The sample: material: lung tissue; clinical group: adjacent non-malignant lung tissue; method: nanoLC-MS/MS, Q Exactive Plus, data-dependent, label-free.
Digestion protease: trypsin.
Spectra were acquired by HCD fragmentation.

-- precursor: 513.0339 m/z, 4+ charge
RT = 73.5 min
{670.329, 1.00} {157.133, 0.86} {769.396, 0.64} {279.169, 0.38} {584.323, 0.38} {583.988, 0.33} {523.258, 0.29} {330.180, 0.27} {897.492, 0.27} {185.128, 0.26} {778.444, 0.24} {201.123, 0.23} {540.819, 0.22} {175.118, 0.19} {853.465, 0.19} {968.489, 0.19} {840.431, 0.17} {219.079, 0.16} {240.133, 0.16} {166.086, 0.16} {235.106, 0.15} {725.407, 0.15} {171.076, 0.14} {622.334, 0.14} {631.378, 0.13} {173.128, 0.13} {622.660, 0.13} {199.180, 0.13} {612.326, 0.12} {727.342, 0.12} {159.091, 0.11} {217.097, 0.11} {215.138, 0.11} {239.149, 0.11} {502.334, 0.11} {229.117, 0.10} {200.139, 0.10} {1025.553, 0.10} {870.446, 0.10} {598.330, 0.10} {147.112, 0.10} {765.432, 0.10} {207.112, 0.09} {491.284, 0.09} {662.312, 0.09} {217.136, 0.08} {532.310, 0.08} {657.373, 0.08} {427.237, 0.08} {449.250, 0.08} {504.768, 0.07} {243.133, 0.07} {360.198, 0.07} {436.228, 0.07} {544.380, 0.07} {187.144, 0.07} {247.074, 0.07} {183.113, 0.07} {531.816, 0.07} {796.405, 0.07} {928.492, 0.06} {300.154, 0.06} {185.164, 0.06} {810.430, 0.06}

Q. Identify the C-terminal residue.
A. Arginine [R].

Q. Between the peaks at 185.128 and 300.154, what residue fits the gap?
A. Gap of 115.026 observed, consistent with residue mass 115.027 for aspartate (D).

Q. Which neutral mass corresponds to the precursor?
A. That works out to 2048.106 Da: (m/z − 1.00728) × 4.

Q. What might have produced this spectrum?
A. ALDPARWTIQKVFYQGR - probable, 90%

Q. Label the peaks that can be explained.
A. 157.13 [a2], 159.09 [immonium W], 175.12 [y1], 185.13 [b2], 187.14 [int TI-CO], 201.12 [int LD-CO], 215.14 [int TI], 229.12 [int LD], 300.15 [b3], 360.20 [y3], 449.25 [y7++], 504.77 [y8-NH3++], 523.26 [y4], 583.99 [y14+++], 584.32 [y14+++ 13C], 612.33 [int PARWT], 622.33 [y15+++], 670.33 [y5], 725.41 [int PARWTI], 769.40 [y6], 810.43 [b7], 897.49 [y7], 1025.55 [y8]

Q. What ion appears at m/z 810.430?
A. For m/z 810.430, the assignment is b7: the first 7 residues (ALDPARW), charge 1+.